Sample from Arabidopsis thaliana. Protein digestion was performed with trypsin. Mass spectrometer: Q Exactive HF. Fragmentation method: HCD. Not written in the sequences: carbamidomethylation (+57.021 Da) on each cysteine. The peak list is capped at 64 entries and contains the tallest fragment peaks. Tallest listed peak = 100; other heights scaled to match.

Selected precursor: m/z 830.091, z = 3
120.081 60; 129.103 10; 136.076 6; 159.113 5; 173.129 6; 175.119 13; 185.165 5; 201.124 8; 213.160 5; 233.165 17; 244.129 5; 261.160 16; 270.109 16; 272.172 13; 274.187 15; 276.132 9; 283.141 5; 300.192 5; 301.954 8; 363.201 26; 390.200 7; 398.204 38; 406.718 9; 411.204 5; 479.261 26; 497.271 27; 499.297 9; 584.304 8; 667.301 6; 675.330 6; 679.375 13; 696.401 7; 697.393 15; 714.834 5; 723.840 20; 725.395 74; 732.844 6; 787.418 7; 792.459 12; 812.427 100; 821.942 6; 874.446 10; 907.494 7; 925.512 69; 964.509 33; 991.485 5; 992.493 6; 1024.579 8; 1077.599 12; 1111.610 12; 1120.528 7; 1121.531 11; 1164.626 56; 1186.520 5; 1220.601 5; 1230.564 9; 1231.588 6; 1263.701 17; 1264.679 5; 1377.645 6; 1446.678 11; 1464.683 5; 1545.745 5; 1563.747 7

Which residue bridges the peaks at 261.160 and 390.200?
The peaks are 129.040 apart, matching glutamate (E) with residue mass 129.043.

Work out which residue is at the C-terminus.
R, arginine.

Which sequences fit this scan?
IFEFLHSPDSGFSVISPENLPR
Confidence in the match: secure

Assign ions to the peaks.
120.08 -> Imm-F, 173.13 -> internal IS-CO, 175.12 -> y1, 185.17 -> internal VI-CO, 201.12 -> internal IS, 213.16 -> internal VI, 233.17 -> a2, 261.16 -> b2, 272.17 -> y2, 300.19 -> internal SVI, 363.20 -> y6++, 390.20 -> b3, 398.20 -> y7-NH3++, 406.72 -> y7++, 499.30 -> y4, 723.84 -> b13-H2O++, 725.40 -> y6, 732.84 -> b13++, 787.42 -> b6, 812.43 -> y7, 874.45 -> b7, 907.49 -> y8-H2O, 925.51 -> y8, 1024.58 -> y9, 1111.61 -> y10, 1377.65 -> b12, 1446.68 -> b13-H2O, 1464.68 -> b13, 1545.75 -> b14-H2O, 1563.75 -> b14